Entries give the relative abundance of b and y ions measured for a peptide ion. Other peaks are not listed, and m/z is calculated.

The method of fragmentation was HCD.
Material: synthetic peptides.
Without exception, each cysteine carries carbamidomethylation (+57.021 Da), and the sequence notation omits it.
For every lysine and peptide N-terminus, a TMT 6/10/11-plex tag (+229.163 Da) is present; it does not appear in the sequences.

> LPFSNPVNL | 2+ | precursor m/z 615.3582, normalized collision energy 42
132.102 | 3.00% y1; 246.145 | 10.00% y2; 343.254 | 100.00% b1; 440.307 | 7.00% b2; 442.266 | 2.00% y4;
587.375 | 22.00% b3; 674.407 | 28.00% b4; 788.450 | 85.01% b5; 885.503 | 3.00% b6

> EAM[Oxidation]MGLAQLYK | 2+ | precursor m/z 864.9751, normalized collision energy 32
359.213 | 68.02% b1; 376.276 | 100.00% y1; 430.250 | 52.00% b2; 539.339 | 64.01% y2; 577.285 | 17.00% b3;
652.423 | 45.00% y3; 708.326 | 9.00% b4; 765.347 | 13.00% b5; 780.482 | 33.01% y4; 851.519 | 45.00% y5;
878.431 | 18.01% b6; 949.468 | 15.00% b7; 964.603 | 10.00% y6; 1021.624 | 36.01% y7; 1077.527 | 11.00% b8;
1152.665 | 24.00% y8; 1190.611 | 9.00% b9; 1353.674 | 9.00% b10; 1370.737 | 6.00% y10

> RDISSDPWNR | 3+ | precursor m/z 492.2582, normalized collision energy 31
175.119 | 6.00% y1; 251.153 | 11.00% b2(2+); 286.651 | 6.00% y4(2+); 289.162 | 1.00% y2; 351.211 | 2.00% b4(2+);
394.727 | 2.00% b5(2+); 452.240 | 100.00% b6(2+); 475.241 | 2.00% y3; 500.767 | 4.00% b7(2+); 572.294 | 50.98% y4;
593.806 | 3.00% b8(2+); 650.828 | 3.00% b9(2+); 687.321 | 1.00% y5; 774.353 | 2.00% y6; 861.385 | 1.00% y7;
903.473 | 2.00% b6; 974.469 | 2.00% y8

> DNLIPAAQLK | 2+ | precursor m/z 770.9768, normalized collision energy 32
345.197 | 10.00% b1; 376.276 | 17.00% y1; 428.776 | 2.00% y6(2+); 459.240 | 17.00% b2; 489.360 | 10.00% y2;
572.324 | 58.01% b3; 617.418 | 8.00% y3; 685.408 | 66.02% b4; 688.456 | 8.00% y4; 759.493 | 4.00% y5;
782.461 | 1.00% b5; 853.498 | 4.00% b6; 856.545 | 100.00% y6; 924.535 | 4.00% b7; 969.629 | 10.00% y7;
1052.594 | 4.00% b8; 1082.714 | 3.00% y8; 1165.678 | 3.00% b9; 1196.756 | 4.00% y9

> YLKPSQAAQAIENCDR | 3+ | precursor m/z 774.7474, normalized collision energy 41
175.119 | 100.00% y1; 290.146 | 10.00% y2; 393.234 | 75.00% b1; 432.291 | 37.01% b3(2+); 450.177 | 7.00% y3;
480.818 | 8.00% b4(2+); 506.318 | 43.99% b2; 524.334 | 17.00% b5(2+); 564.219 | 33.01% y4; 588.363 | 52.98% b6(2+);
623.882 | 37.01% b7(2+); 659.400 | 30.00% b8(2+); 693.262 | 18.01% y5; 723.429 | 38.99% b9(2+); 758.948 | 18.99% b10(2+);
806.346 | 18.01% y6; 863.576 | 12.00% b3; 877.383 | 27.00% y7; 908.962 | 5.00% y14(2+); 1005.442 | 11.00% y8;
1076.479 | 20.00% y9; 1147.516 | 14.00% y10; 1275.575 | 6.00% y11; 1362.607 | 7.00% y12; 1459.659 | 37.01% y13

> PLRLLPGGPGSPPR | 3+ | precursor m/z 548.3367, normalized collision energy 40
175.119 | 33.01% y1; 272.172 | 6.00% y2; 298.708 | 46.00% b3(2+); 305.669 | 9.00% y6(2+); 334.180 | 3.00% y7(2+);
355.250 | 11.00% b4(2+); 369.224 | 28.00% y3; 411.217 | 11.00% y9(2+); 411.792 | 14.00% b5(2+); 440.307 | 15.00% b2;
456.257 | 9.00% y4; 460.318 | 4.00% b6(2+); 488.829 | 9.00% b7(2+); 513.278 | 17.00% y5; 517.340 | 36.01% b8(2+);
565.866 | 6.00% b9(2+); 594.377 | 43.99% b10(2+); 596.408 | 4.00% b3; 602.352 | 4.00% y12(2+); 610.331 | 21.00% y6;
637.893 | 38.99% b11(2+); 658.893 | 4.00% y13(2+); 667.352 | 16.00% y7; 686.419 | 2.00% b12(2+); 709.492 | 4.00% b4;
724.374 | 46.00% y8; 821.426 | 100.00% y9; 822.576 | 7.00% b5; 934.510 | 16.00% y10; 976.651 | 2.00% b7;
1033.672 | 10.00% b8; 1047.595 | 15.00% y11; 1274.778 | 2.00% b11

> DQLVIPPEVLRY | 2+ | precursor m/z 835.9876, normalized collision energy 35
338.182 | 6.67% y2; 345.197 | 43.33% b1; 473.256 | 33.33% b2; 550.335 | 20.00% y4; 586.340 | 53.32% b3;
685.408 | 100.00% b4; 745.451 | 16.66% b11(2+); 776.430 | 6.67% y6; 798.492 | 96.68% b5; 873.483 | 100.00% y7;
986.567 | 30.00% y8; 1085.635 | 20.00% y9; 1121.640 | 6.67% b8; 1198.719 | 13.33% y10; 1326.778 | 16.66% y11

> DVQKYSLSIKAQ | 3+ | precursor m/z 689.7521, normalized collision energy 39
147.076 | 3.00% y1; 345.197 | 37.99% b1; 444.266 | 15.00% b2; 465.295 | 20.00% b4(2+); 546.826 | 14.00% b5(2+);
572.324 | 15.00% b3; 575.371 | 22.00% y3; 590.342 | 29.00% b6(2+); 646.884 | 16.00% b7(2+); 688.456 | 8.00% y4;
690.400 | 100.00% b8(2+); 746.942 | 9.00% b9(2+); 748.466 | 7.00% y9(2+); 775.488 | 24.00% y5; 812.495 | 5.00% y10(2+);
862.030 | 16.00% y11(2+); 888.572 | 8.00% y6; 929.582 | 3.00% b4; 975.604 | 10.00% y7; 1092.645 | 4.00% b5;
1138.667 | 9.00% y8; 1179.677 | 4.00% b6; 1292.761 | 2.00% b7; 1379.793 | 3.00% b8

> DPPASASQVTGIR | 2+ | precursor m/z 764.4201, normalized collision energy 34
175.119 | 8.00% y1; 345.197 | 100.00% b1; 442.250 | 5.00% b2; 446.272 | 2.00% y4; 543.799 | 7.00% y11(2+);
545.341 | 2.00% y5; 592.325 | 40.99% y12(2+); 610.340 | 3.00% b4; 673.399 | 1.00% y6; 697.372 | 2.00% b5;
760.431 | 3.00% y7; 768.409 | 3.00% b6; 831.468 | 3.00% y8; 855.441 | 1.00% b7; 918.500 | 4.00% y9;
983.500 | 3.00% b8; 989.537 | 3.00% y10; 1082.568 | 2.00% b9; 1086.590 | 7.00% y11; 1183.643 | 56.01% y12;
1240.637 | 1.00% b11

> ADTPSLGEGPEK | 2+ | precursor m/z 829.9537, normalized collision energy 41
301.207 | 20.00% b1; 376.276 | 34.01% y1; 416.234 | 100.00% b2; 505.318 | 2.00% y2; 517.282 | 28.00% b3;
602.371 | 20.00% y3; 614.335 | 2.00% b4; 659.393 | 42.99% y4; 701.367 | 18.01% b5; 788.435 | 7.00% y5;
814.451 | 8.00% b6; 845.457 | 22.00% y6; 871.472 | 8.00% b7; 958.541 | 7.00% y7; 1000.515 | 8.00% b8;
1045.573 | 5.00% y8; 1057.536 | 4.00% b9; 1142.625 | 13.00% y9; 1243.673 | 4.00% y10; 1283.632 | 2.00% b11;
1358.700 | 1.00% y11

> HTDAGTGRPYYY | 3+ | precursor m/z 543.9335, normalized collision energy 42
182.081 | 37.01% y1; 184.118 | 41.99% b1(2+); 234.642 | 15.00% b2(2+); 292.156 | 100.00% b3(2+); 327.674 | 11.00% b4(2+);
345.145 | 16.00% y2; 356.185 | 11.00% b5(2+); 367.229 | 93.99% b1; 406.709 | 1.00% b6(2+); 435.219 | 2.00% b7(2+);
468.277 | 13.00% b2; 513.270 | 20.00% b8(2+); 561.796 | 8.00% b9(2+); 583.304 | 71.00% b3; 605.261 | 7.00% y4;
643.328 | 10.00% b10(2+); 654.341 | 10.00% b4; 711.362 | 25.00% b5; 761.362 | 2.00% y5; 812.410 | 3.00% b6;
818.383 | 20.00% y6; 869.431 | 4.00% b7; 919.431 | 13.00% y7; 976.452 | 20.00% y8; 1047.489 | 10.00% y9;
1162.516 | 2.00% y10